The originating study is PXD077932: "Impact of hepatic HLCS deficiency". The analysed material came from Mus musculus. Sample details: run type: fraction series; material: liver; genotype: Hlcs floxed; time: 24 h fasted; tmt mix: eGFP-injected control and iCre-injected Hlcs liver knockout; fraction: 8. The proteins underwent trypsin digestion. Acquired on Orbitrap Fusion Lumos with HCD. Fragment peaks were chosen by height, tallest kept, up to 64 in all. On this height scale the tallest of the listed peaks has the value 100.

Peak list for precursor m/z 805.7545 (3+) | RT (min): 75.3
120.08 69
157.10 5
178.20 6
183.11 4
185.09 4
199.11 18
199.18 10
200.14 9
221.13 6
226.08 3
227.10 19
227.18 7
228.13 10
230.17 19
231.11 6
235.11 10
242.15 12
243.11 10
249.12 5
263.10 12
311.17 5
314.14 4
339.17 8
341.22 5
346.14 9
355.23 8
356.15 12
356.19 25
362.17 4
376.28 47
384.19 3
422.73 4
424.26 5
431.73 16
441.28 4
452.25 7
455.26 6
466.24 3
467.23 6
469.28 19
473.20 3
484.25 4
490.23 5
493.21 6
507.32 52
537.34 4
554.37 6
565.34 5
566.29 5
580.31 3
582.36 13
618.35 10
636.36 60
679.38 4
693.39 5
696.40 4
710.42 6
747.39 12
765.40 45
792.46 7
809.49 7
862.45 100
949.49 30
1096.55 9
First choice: ILQNIQVFDFTFSPEEMK[+229.1629], 0.99
Elemental formula: C109[13C]4H172N23[15N]O32S | Monoisotopic mass: 2414.2395 Da | Precursor error: +0.9 ppm | Explained intensity: 91%
What each peak is:
120.08 69 immonium F
157.10 5 int. SP-CO
178.20 6 ?
183.11 4 ?
185.09 4 int. SP
199.11 18 int. PE-CO
199.18 10 a2
200.14 9 int. NI-CO
221.13 6 int. FT-CO
226.08 3 ?
227.10 19 int. PE
227.18 7 b2
228.13 10 int. NI
230.17 19 cleaved tag
231.11 6 int. FT-H2O
235.11 10 int. FS
242.15 12 int. LQ
243.11 10 int. QN
249.12 5 int. FT
263.10 12 int. FD
311.17 5 ?
314.14 4 int. SPE
339.17 8 ?
341.22 5 int. IQV
346.14 9 ?
355.23 8 b3
356.15 12 int. PEE
356.19 25 int. LQN
362.17 4 int. VFD
376.28 47 y1
384.19 3 ?
422.73 4 y5-H2O++
424.26 5 ?
431.73 16 y5++
441.28 4 a4
452.25 7 b4-NH3
455.26 6 int. NIQV
466.24 3 y6-H2O++
467.23 6 ?
469.28 19 b4
473.20 3 ?
484.25 4 int. QNIQ
490.23 5 int. QVFD
493.21 6 ?
507.32 52 y2
537.34 4 ?
554.37 6 a5
565.34 5 b5-NH3
566.29 5 ?
580.31 3 ?
582.36 13 b5
618.35 10 y3-H2O
636.36 60 y3
679.38 4 ?
693.39 5 b6-NH3
696.40 4 ?
710.42 6 b6
747.39 12 y4-H2O
765.40 45 y4
792.46 7 b7-NH3
809.49 7 b7
862.45 100 y5
949.49 30 y6
1096.55 9 y7